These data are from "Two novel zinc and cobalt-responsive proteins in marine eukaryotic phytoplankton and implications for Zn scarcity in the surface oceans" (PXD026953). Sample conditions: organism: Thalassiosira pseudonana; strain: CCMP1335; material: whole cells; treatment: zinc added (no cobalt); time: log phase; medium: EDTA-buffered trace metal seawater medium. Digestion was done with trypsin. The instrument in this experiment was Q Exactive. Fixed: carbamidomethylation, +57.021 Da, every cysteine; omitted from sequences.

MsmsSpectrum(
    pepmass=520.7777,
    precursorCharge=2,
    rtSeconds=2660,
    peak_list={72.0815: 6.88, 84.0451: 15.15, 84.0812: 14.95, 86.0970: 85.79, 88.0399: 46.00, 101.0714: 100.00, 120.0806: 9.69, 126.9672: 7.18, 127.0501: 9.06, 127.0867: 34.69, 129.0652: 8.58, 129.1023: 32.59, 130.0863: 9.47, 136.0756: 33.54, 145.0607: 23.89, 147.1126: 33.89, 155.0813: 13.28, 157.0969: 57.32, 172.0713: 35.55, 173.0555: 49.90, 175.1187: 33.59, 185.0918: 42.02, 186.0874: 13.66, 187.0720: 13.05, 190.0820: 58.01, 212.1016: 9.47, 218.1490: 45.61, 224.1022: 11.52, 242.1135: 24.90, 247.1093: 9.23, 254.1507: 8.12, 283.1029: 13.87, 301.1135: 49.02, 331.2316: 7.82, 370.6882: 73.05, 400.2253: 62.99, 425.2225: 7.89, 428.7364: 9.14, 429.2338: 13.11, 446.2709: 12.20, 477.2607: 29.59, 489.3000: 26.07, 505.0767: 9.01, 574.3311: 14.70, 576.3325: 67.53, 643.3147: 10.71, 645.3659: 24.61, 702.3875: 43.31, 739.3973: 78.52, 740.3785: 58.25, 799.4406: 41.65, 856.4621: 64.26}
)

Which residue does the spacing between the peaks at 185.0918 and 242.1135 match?
The gap comes to 57.0217. The residue that fits is glycine (G), residue mass 57.0215.

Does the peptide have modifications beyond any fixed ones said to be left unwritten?
No, nothing to report.

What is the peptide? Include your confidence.
SPGPGAQSALR (firm)

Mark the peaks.
mz,ion
84.0451,Imm-Q-NH3
86.0970,Imm-L/I
101.0714,Imm-Q
157.0969,a2
175.1187,y1
185.0918,b2
212.1016,int. GPG
224.1022,b3-H2O
242.1135,b3
400.2253,y8 2+
428.7364,y9 2+
446.2709,y4
477.2607,y10 2+
574.3311,y5
645.3659,y6
702.3875,y7
799.4406,y8
856.4621,y9
Probable co-eluting peptide: DGQYSSAIAK/2 at m/z 520.26, with y1 147.1126, b2 173.0555, y2 218.1490, b3 301.1135, y3 331.2316, y5 489.3000, y6 576.3325, y7 739.3973